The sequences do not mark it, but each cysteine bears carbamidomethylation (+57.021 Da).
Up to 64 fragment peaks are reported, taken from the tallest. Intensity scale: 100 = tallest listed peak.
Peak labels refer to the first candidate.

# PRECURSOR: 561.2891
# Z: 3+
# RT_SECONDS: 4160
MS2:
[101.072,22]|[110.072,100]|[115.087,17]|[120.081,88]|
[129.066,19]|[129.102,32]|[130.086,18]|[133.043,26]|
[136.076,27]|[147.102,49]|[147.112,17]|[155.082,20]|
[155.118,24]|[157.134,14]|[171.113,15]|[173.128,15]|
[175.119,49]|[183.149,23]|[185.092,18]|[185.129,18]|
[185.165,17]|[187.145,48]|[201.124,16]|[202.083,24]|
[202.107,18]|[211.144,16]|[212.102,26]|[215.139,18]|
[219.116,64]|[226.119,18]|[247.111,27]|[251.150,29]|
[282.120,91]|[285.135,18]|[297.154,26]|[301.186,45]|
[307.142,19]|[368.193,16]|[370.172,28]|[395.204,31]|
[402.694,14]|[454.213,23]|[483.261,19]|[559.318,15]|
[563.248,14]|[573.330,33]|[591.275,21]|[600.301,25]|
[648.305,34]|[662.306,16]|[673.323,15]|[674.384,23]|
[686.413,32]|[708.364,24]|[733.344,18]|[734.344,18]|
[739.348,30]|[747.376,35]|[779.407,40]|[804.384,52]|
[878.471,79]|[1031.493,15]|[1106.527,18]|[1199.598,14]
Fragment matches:
- imm(H), 110.072
- imm(F), 120.081
- y_1-H2O+, 129.102
- y_1-NH3+, 130.086
- imm(C(cam)), 133.043
- y_1+, 147.112
- a_2+, 183.149
- internal SGG, 202.083
- b_2+, 211.144
- internal GAP, 226.119
- internal GAPA, 297.154
- y_2+, 307.142
- internal PSGGA, 370.172
- y_7++, 402.694
- y_3+, 454.213
- b_6+, 483.261
- y_4+, 591.275
- y_12++, 600.301
- y_5+, 662.306
- b_9+, 708.364
- y_6+, 733.344
- b_10+, 779.407
- y_7+, 804.384
- b_11+, 878.471
- y_10+, 1031.493
- y_12+, 1199.598
ID: LPSGGAPAGAVAAAHFCK [confident, 99%]
Modified residues: only the fixed ones
Chemical formula: C74H116N22O21S
Theoretical neutral mass: 1680.8406 Da
Precursor mass error: +2.9 ppm
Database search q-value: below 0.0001
Organism: Chlamydomonas reinhardtii
Residues whose order the peaks leave open: L1-P2, S3-A6, P7-A8

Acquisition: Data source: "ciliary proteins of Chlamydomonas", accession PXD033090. The analysed material came from Chlamydomonas reinhardtii. Sample conditions: strain: 21gr (CC-1690, mt+); genotype: wild type; material: cilia. Proteolysis: trypsin. MS/MS on Q Exactive HF, fragmentation by HCD.